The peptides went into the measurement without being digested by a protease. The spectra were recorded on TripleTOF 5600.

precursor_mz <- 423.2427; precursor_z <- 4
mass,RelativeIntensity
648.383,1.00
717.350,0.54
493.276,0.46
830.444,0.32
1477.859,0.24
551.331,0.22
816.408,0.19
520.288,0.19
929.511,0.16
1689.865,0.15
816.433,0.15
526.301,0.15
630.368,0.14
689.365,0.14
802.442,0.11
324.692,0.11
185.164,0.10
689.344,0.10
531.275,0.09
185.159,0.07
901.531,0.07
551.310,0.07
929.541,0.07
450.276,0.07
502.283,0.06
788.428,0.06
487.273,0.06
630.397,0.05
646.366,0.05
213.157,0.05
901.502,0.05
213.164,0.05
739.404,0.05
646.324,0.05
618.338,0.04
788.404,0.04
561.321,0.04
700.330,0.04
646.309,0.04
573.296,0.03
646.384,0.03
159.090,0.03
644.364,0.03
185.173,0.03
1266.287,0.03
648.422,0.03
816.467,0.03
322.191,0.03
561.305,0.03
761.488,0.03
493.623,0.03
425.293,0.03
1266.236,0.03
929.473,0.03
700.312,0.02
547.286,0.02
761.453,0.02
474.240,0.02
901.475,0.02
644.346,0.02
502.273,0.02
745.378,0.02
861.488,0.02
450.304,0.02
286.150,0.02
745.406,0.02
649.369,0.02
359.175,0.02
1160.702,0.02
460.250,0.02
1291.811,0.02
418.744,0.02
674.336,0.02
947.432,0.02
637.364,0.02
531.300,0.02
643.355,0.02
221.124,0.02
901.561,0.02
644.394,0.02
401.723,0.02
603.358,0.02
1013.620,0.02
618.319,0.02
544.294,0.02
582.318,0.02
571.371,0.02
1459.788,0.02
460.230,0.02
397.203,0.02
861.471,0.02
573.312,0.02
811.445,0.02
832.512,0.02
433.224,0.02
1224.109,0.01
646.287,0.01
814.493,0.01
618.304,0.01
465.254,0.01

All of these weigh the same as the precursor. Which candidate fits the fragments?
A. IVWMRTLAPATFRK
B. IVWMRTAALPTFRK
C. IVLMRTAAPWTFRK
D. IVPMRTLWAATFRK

B, i.e. IVWMRTAALPTFRK. b and y ions matched: 9 for A, 15 for B, 7 for C and 7 for D.

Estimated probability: 99%
Ion assignments:
W immonium	159.090
a2	185.164
b2	213.157
int(VW)	286.150
y5++	324.692
precursor-H2O++++	418.744
y3	450.276
int(MRTA)	460.230
b8++	465.254
y12+++	493.276
int(PTFR)	502.273
y13+++	526.301
y4	551.331
b10-H2O++	561.321
int(VWMR)	573.296
y5-H2O	630.368
y11-H2O++	637.364
y11++	646.366
y5	648.383
y12++	739.404
y6	761.453
y7-H2O	814.493
y7	832.512
a8	901.502
b8	929.511
y10	1160.702
y12-H2O	1459.788
y12	1477.859